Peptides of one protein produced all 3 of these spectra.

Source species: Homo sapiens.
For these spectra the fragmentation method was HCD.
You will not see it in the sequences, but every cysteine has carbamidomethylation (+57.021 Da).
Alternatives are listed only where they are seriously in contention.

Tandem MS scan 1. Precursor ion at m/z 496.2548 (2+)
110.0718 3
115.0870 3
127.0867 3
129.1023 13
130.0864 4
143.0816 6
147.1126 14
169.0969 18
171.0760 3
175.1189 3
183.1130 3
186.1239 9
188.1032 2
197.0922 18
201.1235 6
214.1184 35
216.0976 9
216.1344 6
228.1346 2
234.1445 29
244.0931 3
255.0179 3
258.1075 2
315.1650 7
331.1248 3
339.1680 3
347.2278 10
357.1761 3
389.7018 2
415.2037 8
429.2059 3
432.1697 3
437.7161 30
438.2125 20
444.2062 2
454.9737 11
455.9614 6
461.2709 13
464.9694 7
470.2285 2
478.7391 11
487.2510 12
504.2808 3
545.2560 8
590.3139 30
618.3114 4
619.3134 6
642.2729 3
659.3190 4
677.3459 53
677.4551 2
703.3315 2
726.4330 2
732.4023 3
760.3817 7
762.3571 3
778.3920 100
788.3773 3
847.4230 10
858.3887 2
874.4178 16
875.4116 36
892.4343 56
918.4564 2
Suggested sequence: VNTSENLSK
Match probability: 0.99
Interpreted peaks: 129.1023 -> y1-H2O, 130.0864 -> y1-NH3, 147.1126 -> y1, 183.1130 -> internal LS-H2O, 186.1239 -> a2, 188.1032 -> internal NT-CO, 197.0922 -> b2-NH3, 201.1235 -> internal LS, 214.1184 -> b2, 216.0976 -> internal NT, 216.1344 -> y2-H2O, 228.1346 -> internal NL, 234.1445 -> y2, 244.0931 -> internal EN, 315.1650 -> b3, 331.1248 -> internal SEN, 339.1680 -> internal ENL-H2O, 347.2278 -> y3, 357.1761 -> internal ENL, 389.7018 -> y7^2, 432.1697 -> internal NTSE, 437.7161 -> y8-H2O^2, 438.2125 -> y8-NH3^2, 444.2062 -> internal SENL, 461.2709 -> y4, 487.2510 -> precursor-H2O^2, 590.3139 -> y5, 677.3459 -> y6, 760.3817 -> y7-H2O, 778.3920 -> y7, 874.4178 -> y8-H2O, 875.4116 -> y8-NH3, 892.4343 -> y8

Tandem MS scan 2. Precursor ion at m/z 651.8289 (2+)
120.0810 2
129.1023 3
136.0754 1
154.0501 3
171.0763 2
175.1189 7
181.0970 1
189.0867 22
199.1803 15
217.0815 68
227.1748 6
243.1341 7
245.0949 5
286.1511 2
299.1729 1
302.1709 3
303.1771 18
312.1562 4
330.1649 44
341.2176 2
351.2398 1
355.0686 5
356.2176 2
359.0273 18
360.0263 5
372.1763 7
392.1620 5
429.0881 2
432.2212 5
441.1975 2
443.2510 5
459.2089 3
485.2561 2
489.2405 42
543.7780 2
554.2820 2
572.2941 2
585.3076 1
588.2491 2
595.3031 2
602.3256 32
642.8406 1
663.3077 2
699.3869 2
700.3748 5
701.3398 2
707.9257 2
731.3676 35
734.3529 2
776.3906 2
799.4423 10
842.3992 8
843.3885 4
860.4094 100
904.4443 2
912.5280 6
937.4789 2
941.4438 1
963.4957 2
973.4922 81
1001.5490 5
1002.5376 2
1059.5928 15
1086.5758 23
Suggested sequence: SEIIEELGEQR
Match probability: 0.99
Interpreted peaks: 175.1189 -> y1, 189.0867 -> a2, 199.1803 -> internal II-CO, 217.0815 -> b2, 227.1748 -> internal II, 243.1341 -> internal EI, 286.1511 -> y2-NH3, 302.1709 -> a3, 303.1771 -> y2, 312.1562 -> b3-H2O, 330.1649 -> b3, 356.2176 -> internal EII, 372.1763 -> internal IEE, 432.2212 -> y3, 443.2510 -> b4, 489.2405 -> y4, 554.2820 -> b5-H2O, 572.2941 -> b5, 602.3256 -> y5, 701.3398 -> b6, 731.3676 -> y6, 842.3992 -> y7-H2O, 843.3885 -> y7-NH3, 860.4094 -> y7, 973.4922 -> y8, 1086.5758 -> y9

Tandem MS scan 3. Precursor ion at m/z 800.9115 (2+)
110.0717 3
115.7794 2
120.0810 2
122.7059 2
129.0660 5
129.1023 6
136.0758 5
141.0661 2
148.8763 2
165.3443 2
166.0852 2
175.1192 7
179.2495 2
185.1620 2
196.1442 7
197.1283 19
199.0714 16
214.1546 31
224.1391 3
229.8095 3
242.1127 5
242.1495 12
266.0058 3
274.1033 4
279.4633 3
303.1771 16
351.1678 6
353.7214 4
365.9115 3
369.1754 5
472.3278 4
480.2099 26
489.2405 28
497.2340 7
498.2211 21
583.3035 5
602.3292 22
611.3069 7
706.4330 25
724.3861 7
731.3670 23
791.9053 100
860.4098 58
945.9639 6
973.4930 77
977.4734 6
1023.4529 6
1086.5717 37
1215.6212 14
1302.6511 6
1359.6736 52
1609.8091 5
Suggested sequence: QIGSEIIEELGEQR
Match probability: 0.99
Interpreted peaks: 175.1192 -> y1, 214.1546 -> a2, 224.1391 -> b2-H2O, 242.1495 -> b2, 274.1033 -> internal GSE, 303.1771 -> y2, 369.1754 -> b4-NH3, 489.2405 -> y4, 497.2340 -> b5-H2O, 498.2211 -> b5-NH3, 602.3292 -> y5, 611.3069 -> b6-NH3, 724.3861 -> b7-NH3, 731.3670 -> y6, 791.9053 -> precursor-H2O^2, 860.4098 -> y7, 973.4930 -> y8, 1086.5717 -> y9, 1215.6212 -> y10, 1302.6511 -> y11, 1359.6736 -> y12

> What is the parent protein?
Vesicle transport through interaction with t-SNAREs homolog 1B (VTI1B, Q9UEU0).

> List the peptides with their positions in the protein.
QIGSEIIEELGEQR (158-171), SEIIEELGEQR (161-171), VNTSENLSK (182-190).

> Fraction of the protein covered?
Coverage: 23 of 232 residues, 10%.